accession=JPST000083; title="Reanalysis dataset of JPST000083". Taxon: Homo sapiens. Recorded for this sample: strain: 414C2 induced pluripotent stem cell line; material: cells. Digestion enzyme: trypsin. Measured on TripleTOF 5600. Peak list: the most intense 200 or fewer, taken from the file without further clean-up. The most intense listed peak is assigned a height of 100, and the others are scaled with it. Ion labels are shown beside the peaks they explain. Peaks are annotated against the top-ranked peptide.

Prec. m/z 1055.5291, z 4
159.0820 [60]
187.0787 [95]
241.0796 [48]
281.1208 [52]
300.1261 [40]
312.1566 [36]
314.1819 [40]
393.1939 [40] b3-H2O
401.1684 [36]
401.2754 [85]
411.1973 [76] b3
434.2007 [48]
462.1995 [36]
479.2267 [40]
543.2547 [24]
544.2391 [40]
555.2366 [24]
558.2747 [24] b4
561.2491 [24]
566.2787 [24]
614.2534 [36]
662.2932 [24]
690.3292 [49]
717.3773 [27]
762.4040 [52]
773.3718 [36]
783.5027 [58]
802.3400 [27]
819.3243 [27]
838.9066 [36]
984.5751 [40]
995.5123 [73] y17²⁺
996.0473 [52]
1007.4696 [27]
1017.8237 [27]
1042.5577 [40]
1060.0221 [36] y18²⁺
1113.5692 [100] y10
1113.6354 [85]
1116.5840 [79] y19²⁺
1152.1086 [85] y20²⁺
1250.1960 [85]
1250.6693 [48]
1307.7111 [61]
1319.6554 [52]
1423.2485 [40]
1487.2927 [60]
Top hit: (-17.03)-QLWFPSNYVEEMVNPVALEPEREHLDENSPLGDLLR [60%]
Precursor neutral mass: 4218.087 Da